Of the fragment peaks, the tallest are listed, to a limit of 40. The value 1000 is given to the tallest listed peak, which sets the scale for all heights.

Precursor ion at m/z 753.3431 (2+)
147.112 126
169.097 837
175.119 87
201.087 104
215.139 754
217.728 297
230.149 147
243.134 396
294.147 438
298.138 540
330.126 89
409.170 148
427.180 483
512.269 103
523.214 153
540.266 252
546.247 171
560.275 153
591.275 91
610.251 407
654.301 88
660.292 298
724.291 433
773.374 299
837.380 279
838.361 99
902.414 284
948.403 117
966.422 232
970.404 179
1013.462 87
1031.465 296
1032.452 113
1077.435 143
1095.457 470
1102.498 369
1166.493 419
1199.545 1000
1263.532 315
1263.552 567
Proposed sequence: IEPAEELNSNDM(+15.99)K - 99%
Mods: oxidation on M12; Chemical formula: C61H100N16O26S; Precursor mass error: +0.1 ppm; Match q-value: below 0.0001; From protein: Proliferation marker protein Ki-67 (MKI67, P46013); Measured neutral mass: 1504.672 Da
What each peak is:
y11-CH4SO 1199.545
int PA 169.097
a2 215.139
y11 1263.552
int EPA 298.138
int EPAE 427.180
y9 1095.457
y2 294.147
y6 724.291
y10 1166.493
y5 610.251
b2 243.134
y10-CH4SO 1102.498
y7-CH4SO 773.374
y6-CH4SO 660.292
y9-CH4SO 1031.465
y8-CH4SO 902.414
y7 837.380
b5 540.266
y8 966.422
y5-CH4SO 546.247
y4 523.214
y3 409.170
y2-CH4SO 230.149
y9-H2O 1077.435
y1 147.112
y8-H2O 948.403
int AE 201.087
a5 512.269
int AEE 330.126

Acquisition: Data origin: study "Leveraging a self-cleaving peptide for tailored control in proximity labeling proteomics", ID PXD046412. The sample was obtained from Homo sapiens. Conditions of this sample: material: cells; extract: streptavidin pull-down of biotinylated proteins. Cleaved with trypsin. Measurements were performed with Q Exactive HF as the instrument. The peak lists were processed by MaxQuant, which moves fragments of known charge to their 1+ m/z.